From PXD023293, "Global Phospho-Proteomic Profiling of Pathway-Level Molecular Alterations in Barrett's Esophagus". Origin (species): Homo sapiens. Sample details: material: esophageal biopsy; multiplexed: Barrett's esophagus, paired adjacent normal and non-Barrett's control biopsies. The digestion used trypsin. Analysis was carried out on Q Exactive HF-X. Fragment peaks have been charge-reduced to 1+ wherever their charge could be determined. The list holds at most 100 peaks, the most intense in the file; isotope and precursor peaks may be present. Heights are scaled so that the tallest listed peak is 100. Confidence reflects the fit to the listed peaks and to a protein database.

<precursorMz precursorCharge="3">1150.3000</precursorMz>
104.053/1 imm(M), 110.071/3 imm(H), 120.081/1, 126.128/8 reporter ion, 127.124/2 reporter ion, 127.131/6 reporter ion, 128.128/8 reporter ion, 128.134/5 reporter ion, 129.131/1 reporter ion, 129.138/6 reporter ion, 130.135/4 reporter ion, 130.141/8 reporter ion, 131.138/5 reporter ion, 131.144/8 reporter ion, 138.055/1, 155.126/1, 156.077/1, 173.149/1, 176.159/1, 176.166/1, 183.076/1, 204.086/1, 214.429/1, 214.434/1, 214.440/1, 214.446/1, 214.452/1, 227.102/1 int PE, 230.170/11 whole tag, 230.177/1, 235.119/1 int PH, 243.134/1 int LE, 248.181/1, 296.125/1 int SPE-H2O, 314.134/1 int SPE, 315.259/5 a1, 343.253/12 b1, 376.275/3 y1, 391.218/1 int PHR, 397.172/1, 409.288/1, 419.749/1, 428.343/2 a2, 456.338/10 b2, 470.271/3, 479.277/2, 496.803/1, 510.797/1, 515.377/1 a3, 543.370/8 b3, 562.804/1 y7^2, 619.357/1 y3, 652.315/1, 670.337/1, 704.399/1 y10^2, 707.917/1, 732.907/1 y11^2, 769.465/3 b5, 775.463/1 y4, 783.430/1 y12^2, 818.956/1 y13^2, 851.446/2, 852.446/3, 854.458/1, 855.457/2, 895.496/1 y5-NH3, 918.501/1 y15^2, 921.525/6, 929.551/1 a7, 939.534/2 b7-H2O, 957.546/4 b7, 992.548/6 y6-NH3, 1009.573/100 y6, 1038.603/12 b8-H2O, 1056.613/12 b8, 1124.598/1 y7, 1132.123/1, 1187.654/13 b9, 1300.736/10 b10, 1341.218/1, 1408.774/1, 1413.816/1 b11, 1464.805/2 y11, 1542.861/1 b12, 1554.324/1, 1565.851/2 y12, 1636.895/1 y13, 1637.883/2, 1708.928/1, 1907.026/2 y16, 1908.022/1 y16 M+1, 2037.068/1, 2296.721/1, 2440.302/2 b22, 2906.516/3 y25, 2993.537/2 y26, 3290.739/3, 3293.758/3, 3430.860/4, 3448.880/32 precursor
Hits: {"(tmt)-LISPESTVMLLEAQAATGGIIDPHRNEK(tmt)": "99%"}
Mods: a TMT 6/10/11-plex tag on the N-terminus and a TMT 6/10/11-plex tag on K28
Elemental formula: C145[13C]8H256N38[15N]2O47S
Precursor mass error: -0.6 ppm
Bonds covered: 20 of 27
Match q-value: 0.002